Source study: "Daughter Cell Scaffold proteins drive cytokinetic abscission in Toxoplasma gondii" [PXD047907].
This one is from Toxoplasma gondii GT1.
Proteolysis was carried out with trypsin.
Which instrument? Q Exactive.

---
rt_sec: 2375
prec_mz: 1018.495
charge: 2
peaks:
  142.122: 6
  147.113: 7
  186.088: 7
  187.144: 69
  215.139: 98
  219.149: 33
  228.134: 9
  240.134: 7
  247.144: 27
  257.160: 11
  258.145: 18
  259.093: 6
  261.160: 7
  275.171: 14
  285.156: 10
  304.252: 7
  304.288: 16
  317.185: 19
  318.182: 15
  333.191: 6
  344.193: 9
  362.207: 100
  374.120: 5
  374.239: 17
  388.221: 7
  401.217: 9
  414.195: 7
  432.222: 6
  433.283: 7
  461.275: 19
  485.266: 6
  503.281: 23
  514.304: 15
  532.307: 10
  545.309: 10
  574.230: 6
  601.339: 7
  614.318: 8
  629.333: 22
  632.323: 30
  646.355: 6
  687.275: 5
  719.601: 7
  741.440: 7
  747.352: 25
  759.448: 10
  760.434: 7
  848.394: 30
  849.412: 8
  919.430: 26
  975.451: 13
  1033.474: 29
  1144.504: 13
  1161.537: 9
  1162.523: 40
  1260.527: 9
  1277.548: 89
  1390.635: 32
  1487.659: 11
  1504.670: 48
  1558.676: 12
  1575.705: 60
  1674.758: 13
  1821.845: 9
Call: TIFVANLDENATDEEVQK
Chance of being right: 99%
Modifications: none
Monoisotopic mass: 2034.9746 Da
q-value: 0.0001
From protein: RNA recognition motif-containing protein (TGGT1_290660, A0A125YNP2)
Residues: 367-384
Observed mass: 2034.975 Da
Assignments:
m/z 147.113: y1
m/z 186.088: int AN
m/z 187.144: a2
m/z 215.139: b2
m/z 219.149: int FV-CO
m/z 228.134: int NL
m/z 247.144: int FV
m/z 257.160: y2-H2O
m/z 258.145: y2-NH3
m/z 259.093: int EE
m/z 261.160: int IF
m/z 275.171: y2
m/z 285.156: int VAN
m/z 318.182: int FVA
m/z 344.193: b3-H2O
m/z 362.207: b3
m/z 374.120: int DEE
m/z 374.239: y3
m/z 414.195: int ANLD
m/z 432.222: int FVAN
m/z 433.283: a4
m/z 461.275: b4
m/z 485.266: y4-H2O
m/z 503.281: y4
m/z 514.304: b5-H2O
m/z 532.307: b5
m/z 614.318: y5-H2O
m/z 629.333: b6-NH3
m/z 632.323: y5
m/z 646.355: b6
m/z 747.352: y6
m/z 759.448: b7
m/z 848.394: y7
m/z 919.430: y8
m/z 1033.474: y9
m/z 1144.504: y10-H2O
m/z 1162.523: y10
m/z 1260.527: y11-NH3
m/z 1277.548: y11
m/z 1390.635: y12
m/z 1487.659: y13-NH3
m/z 1504.670: y13
m/z 1558.676: y14-NH3
m/z 1575.705: y14
m/z 1674.758: y15
m/z 1821.845: y16